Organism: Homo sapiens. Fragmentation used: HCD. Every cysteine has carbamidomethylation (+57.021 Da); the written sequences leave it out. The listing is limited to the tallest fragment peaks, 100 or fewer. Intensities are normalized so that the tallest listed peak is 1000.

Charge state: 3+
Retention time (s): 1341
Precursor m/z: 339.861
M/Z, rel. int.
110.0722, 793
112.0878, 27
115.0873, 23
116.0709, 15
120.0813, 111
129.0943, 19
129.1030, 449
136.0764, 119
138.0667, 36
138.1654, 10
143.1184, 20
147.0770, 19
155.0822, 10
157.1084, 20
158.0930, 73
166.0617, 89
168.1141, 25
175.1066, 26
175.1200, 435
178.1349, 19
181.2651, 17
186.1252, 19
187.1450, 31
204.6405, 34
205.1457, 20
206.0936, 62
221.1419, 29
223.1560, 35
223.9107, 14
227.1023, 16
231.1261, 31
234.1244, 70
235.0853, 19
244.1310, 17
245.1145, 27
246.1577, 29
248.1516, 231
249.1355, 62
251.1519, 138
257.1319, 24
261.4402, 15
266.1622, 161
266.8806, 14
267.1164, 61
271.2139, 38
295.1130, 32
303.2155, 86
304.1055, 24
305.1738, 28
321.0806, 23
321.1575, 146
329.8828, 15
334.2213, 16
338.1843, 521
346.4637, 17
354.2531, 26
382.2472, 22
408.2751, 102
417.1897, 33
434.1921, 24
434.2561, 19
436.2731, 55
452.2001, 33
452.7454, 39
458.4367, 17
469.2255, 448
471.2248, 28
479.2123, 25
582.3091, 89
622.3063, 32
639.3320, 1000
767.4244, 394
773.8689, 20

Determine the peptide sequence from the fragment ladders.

The neutral mass calculated from the precursor m/z 339.861 and charge 3+ is 1016.561 Da.

y ladder, read from the C-terminal end, beginning with water plus a proton (19.018):
y1 175.1200: +156.1022 = R
y2 338.1843: +163.0643 = Y
y3 469.2255: +131.0412 = M
y4 582.3091: +113.0836 = L/I
y5 639.3320: +57.0229 = G
y6 767.4244: +128.0924 = K
From the last y ion to the whole peptide (MH+): 250.14 = tentatively H + L/I, order unknown

b ladder from the N-terminus, baseline proton = 1.007:
b2 251.1519: +250.1446 = tentatively H + L/I, order unknown
b4 436.2731: +185.1212 = tentatively G + K, order unknown

From these steps alone: <gap 250.1446>KGLMYR. L is written for L/I.

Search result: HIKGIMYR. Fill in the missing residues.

HI accounts for the 250.1446 gap (calc. 250.143).
Total: 1016.559 Da calculated, 1016.561 Da from the precursor.

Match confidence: 0.99
Assignments: y5 = 639.3320, imm(H) = 110.0722, y2 = 338.1843, y3 = 469.2255, y1 = 175.1200, y6 = 767.4244, y2-NH3 = 321.1575, b2 = 251.1519, imm(Y) = 136.0764, a4 = 408.2751, y4 = 582.3091, y1-NH3 = 158.0930, internal-MY-CO = 267.1164, b4 = 436.2731, a2 = 223.1560, y3-NH3 = 452.2001, internal-MY = 295.1130, y5-NH3 = 622.3063, imm(R-NH3) = 112.0878, y1-H2O = 157.1084, internal-KG = 186.1252